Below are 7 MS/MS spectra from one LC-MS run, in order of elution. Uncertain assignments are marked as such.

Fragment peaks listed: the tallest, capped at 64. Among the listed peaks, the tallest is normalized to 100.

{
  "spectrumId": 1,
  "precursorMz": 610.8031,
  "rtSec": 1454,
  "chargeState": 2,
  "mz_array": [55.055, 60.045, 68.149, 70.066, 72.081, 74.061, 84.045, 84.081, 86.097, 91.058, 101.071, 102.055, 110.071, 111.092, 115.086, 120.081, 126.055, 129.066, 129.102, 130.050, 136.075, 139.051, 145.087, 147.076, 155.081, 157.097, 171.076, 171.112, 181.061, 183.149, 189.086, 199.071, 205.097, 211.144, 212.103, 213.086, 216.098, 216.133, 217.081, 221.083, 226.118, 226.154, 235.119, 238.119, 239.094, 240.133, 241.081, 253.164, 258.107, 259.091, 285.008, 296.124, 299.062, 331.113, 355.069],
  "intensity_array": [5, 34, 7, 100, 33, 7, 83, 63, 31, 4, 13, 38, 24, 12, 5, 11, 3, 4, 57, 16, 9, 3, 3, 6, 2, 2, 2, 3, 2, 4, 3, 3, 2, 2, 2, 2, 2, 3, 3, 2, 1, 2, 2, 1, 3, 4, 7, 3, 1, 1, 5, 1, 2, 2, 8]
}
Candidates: unassigned

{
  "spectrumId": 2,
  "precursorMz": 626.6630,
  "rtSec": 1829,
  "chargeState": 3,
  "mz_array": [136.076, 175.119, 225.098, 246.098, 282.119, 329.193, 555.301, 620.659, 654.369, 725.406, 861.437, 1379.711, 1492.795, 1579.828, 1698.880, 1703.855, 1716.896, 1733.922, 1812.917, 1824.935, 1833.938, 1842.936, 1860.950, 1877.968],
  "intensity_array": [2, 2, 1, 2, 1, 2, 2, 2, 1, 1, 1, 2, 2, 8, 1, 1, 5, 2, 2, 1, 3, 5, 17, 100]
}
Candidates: no reliable match

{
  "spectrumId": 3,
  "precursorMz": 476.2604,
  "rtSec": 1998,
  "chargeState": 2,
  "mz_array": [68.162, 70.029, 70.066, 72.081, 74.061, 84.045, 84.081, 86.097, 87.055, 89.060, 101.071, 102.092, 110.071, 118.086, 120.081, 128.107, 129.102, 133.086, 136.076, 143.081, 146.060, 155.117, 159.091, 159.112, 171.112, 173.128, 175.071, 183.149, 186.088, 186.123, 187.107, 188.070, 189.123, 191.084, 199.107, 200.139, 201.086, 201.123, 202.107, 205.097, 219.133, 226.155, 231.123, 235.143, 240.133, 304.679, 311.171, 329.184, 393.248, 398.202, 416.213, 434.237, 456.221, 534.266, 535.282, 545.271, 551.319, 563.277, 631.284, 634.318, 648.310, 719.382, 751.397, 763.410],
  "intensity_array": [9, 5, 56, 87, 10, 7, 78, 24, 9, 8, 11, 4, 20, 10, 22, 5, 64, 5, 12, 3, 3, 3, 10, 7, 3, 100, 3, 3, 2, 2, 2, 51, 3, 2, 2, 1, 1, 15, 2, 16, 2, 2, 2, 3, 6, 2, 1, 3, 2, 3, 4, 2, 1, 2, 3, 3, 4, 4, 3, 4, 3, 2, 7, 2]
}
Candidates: {"TVAEKSFAV": "25%", "TVGTFGVTAV": "15%", "none of these": "60%"}
Another sequence also explains some of the peaks.
Assigned peaks under the best match:
72.081 → imm. V
74.061 → a1
84.045 → imm. E-H2O
84.081 → imm. K-NH3
118.086 → y1
120.081 → imm. F
171.112 → y2-H2O
173.128 → a2
189.123 → y2
201.123 → b2
311.171 → int. AEK-H2O
329.184 → int. AEK
416.213 → int. AEKS
434.237 → int. KSFA
551.319 → y5
751.397 → y7

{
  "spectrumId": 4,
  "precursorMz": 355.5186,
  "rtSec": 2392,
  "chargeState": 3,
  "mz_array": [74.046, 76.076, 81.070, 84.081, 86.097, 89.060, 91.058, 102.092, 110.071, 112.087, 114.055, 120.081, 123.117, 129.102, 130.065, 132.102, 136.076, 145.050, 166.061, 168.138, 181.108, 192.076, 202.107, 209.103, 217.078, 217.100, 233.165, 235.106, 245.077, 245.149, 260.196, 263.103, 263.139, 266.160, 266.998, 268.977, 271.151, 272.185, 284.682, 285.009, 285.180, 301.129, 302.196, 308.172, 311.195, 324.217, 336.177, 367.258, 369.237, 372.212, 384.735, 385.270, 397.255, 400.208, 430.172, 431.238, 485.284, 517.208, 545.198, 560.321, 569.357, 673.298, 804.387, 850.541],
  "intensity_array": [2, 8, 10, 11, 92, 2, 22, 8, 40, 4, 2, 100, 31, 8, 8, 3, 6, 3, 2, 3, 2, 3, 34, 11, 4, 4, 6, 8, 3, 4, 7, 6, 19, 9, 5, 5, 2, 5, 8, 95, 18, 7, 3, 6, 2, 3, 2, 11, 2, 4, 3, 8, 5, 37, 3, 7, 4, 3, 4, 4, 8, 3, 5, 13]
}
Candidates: {"LFDEYHKL": "80%", "none of these": "20%"}
Assigned peaks:
84.081 → imm. K-NH3
86.097 → imm. L/I
110.071 → imm. H
120.081 → imm. F
132.102 → y1
136.076 → imm. Y
233.165 → a2
260.196 → y2
336.177 → y5-H2O 2+
397.255 → y3
430.172 → int. EYH
545.198 → int. DEYH
560.321 → y4
804.387 → y6

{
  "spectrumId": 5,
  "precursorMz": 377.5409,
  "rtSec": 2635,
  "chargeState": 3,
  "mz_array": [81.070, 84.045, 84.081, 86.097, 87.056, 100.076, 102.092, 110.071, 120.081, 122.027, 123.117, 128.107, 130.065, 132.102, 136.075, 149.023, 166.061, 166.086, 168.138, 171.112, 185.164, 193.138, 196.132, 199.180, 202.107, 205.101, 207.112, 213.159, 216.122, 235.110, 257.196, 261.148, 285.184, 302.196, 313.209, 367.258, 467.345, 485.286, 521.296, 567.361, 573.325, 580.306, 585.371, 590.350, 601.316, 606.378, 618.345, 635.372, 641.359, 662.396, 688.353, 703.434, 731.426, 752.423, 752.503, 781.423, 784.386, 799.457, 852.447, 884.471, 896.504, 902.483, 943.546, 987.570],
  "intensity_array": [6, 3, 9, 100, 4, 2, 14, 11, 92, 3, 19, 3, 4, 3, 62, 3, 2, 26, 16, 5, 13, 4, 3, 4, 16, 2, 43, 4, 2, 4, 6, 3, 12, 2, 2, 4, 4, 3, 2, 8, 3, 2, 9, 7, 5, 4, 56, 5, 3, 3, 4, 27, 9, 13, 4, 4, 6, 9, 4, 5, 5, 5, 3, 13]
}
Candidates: {"AYPHRLNLF": "65%", "none of these": "35%"}
Assigned peaks:
86.097 → imm. L/I
87.056 → imm. N
110.071 → imm. H
120.081 → imm. F
136.075 → imm. Y
166.086 → y1
207.112 → a2
235.110 → b2
521.296 → int. HRLN
618.345 → int. PHRLN
662.396 → y5
731.426 → int. PHRLNL
799.457 → y6
852.447 → b7
896.504 → y7

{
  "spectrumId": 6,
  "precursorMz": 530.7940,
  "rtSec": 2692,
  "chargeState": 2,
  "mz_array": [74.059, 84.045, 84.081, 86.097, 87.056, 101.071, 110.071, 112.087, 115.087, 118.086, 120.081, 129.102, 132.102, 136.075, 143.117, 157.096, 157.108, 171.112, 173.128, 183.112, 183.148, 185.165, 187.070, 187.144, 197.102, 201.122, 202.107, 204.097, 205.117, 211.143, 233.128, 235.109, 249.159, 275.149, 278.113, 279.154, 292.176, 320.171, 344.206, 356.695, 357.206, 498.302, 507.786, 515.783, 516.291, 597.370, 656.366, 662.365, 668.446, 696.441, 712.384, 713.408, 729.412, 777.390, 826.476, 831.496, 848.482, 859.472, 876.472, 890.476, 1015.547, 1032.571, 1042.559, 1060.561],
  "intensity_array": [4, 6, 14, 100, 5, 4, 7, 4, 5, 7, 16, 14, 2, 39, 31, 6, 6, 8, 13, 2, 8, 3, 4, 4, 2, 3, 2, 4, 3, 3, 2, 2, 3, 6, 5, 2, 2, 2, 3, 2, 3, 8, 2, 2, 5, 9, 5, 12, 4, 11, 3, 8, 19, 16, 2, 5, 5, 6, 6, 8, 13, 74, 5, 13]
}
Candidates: not identified

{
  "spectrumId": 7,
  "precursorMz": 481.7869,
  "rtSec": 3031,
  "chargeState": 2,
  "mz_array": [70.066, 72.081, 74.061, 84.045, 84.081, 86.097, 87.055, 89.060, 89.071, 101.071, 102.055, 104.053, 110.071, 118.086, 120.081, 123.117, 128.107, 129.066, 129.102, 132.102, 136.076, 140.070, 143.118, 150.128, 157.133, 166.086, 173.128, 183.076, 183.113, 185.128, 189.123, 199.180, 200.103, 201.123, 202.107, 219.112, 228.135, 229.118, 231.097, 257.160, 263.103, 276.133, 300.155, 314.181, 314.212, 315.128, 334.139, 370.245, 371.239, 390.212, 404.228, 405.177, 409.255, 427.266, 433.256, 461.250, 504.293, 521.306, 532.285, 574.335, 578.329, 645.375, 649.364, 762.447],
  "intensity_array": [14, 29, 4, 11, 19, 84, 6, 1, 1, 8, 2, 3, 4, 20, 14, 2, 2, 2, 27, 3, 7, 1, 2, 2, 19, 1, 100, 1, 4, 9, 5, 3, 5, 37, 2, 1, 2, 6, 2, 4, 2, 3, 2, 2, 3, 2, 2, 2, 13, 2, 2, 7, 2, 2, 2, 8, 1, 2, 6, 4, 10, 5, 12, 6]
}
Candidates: {"SLLAGKGFAV": "90%"}
Assigned peaks:
72.081 → imm. V
84.081 → imm. K-NH3
86.097 → imm. L/I
101.071 → int. AG-CO
118.086 → y1
120.081 → imm. F
129.066 → int. AG
157.133 → int. LA-CO
173.128 → a2
183.113 → b2-H2O
185.128 → int. LA
189.123 → y2
201.123 → b2
219.112 → int. FA
257.160 → int. AGK
276.133 → int. GFA
314.181 → int. AGKG
314.212 → b3
370.245 → int. LAGK
390.212 → int. GKGF
404.228 → int. KGFA
521.306 → y5
578.329 → y6
649.364 → y7
762.447 → y8

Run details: Sample from Homo sapiens. HLA class I complexes immunoprecipitated from cells with W6/32 antibody; bound peptides eluted and analysed by LC-MS/MS on a Q Exactive. The experiment did not involve protease digestion of the sample. MS instrument: Q Exactive.